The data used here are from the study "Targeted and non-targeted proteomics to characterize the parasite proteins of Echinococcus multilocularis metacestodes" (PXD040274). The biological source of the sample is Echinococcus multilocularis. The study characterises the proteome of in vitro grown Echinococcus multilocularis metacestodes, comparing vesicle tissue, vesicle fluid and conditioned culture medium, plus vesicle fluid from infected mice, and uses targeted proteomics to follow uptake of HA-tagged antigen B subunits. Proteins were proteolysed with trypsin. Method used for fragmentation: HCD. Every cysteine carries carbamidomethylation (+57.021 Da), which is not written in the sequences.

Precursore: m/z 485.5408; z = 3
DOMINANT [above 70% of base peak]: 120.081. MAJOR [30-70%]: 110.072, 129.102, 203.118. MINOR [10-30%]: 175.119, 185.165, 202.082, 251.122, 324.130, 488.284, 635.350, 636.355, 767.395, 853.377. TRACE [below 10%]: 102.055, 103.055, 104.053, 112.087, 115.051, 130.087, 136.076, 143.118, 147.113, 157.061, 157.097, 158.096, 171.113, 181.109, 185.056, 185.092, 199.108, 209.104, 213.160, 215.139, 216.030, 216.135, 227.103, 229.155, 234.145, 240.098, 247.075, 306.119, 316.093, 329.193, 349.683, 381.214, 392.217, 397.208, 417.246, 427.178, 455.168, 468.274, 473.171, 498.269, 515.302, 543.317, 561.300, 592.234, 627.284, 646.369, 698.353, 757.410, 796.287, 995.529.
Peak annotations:
- y1 +K, 147.113
- y2 +S, 234.145
- y3 +F, 381.214
- y5 +MD, 627.284
- y7 +PE, 853.377
- y1-H2O, 129.102
- y1-NH3, 130.087
- y2-H2O, 216.135
- a2, 251.122
- internal-DAH, 324.130
- internal-MDAH, 455.168
- internal-PEMD, 473.171
- imm(E), 102.055
- imm(M), 104.053
- imm(H), 110.072
- imm(F), 120.081
Peptide call: FMDAHPEMDFSK, probable
Precursor mass error: -0.0 ppm | Matched intensity: 46% | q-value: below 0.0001 | Protein match: Nuclear migration protein nudC (EmuJ_000463400, A0A068Y2R1) | Protein positions: 333-344 | Order taken from the database: F1-H5, P6-E7, M8-D9